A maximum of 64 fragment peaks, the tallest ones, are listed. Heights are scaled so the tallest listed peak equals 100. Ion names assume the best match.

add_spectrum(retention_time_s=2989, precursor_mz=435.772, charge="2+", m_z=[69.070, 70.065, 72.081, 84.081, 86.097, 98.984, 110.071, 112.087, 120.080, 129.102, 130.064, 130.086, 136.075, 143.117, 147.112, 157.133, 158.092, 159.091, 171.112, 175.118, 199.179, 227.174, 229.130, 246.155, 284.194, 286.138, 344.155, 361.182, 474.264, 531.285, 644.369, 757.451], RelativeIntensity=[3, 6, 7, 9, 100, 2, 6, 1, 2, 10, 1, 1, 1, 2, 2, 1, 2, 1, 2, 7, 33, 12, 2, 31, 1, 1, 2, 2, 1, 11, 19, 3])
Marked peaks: 175.118 (y1 +R); 246.155 (y2 +A); 361.182 (y3 +D); 474.264 (y4 +L); 531.285 (y5 +G); 644.369 (y6 +L); 757.451 (y7 +L); 227.174 (b2 +IL); 158.092 (y1-NH3); 229.130 (y2-NH3); 344.155 (y3-NH3); 199.179 (a2); 143.117 (int(LG-CO)); 171.112 (int(LG)); 284.194 (int(LLG)); 286.138 (int(GLD)); 86.097 (Imm-L/I); 112.087 (Imm-R-NH3)
Suggested sequence: ILLGLDAR, confident
Formula: C39H71N11O11; Calculated mass: 869.5335 Da; Intensity explained: 81%; Bond coverage: 7 of 7; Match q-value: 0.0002; Species: Nitrospira moscoviensis; Measured neutral mass: 869.529 Da; Stretches of unproven order: none

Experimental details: Derived from Nitrospira moscoviensis. Sample details: run type: fraction series; strain: M-1; genome: NZ_CP011801.1; material: cells; medium: NOB mineral salts medium with nitrite; setting: membrane bioreactor, steady state; extract: soluble protein fraction, high pH reversed-phase fractionated; fraction: high pH fraction 6. enzyme=trypsin. The instrument in this experiment was Q Exactive.